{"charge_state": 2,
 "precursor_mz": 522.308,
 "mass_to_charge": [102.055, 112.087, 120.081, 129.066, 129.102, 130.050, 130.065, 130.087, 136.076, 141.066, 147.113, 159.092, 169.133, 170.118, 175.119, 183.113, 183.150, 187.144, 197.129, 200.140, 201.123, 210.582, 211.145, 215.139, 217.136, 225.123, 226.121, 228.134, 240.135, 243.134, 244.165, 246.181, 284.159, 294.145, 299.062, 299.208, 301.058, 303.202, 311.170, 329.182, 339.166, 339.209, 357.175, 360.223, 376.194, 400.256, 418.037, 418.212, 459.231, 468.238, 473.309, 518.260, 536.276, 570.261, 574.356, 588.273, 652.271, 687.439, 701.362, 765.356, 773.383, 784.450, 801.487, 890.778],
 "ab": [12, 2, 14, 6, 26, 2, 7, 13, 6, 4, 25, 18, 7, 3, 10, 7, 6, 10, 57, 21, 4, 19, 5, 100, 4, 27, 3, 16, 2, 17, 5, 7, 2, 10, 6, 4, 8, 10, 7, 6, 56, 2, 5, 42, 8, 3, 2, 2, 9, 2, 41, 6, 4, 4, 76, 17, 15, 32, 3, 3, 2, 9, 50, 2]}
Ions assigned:
147.11,y1 +K
246.18,y2 +V
303.20,y3 +G
360.22,y4 +G
473.31,y5 +L
574.36,y6 +T
687.44,y7 +L
801.49,y8 +N
243.13,b2 +EL
357.18,b3 +N
129.10,y1-H2O
130.09,y1-NH3
784.45,y8-NH3
225.12,b2-H2O
339.17,b3-H2O
102.06,a1
215.14,a2
329.18,a3
200.14,int(LN-CO)
228.13,int(LN)
Rank 1: ELNLTLGGVK, secure
Molecular formula: C46H82N12O15 | Explained intensity: 64% | Bonds covered: 8 of 9 | Protein match: Phosphate acetyltransferase (pta, P39646) | Position in protein: 59-68 | Organism: Bacillus subtilis | Measured neutral mass: 1042.601 Da

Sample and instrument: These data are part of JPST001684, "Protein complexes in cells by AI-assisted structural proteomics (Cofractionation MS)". Sample origin: Bacillus subtilis subsp. subtilis str. 168. Sample conditions: strain: 168. The protease here was trypsin. The mass spectrometer was Q Exactive.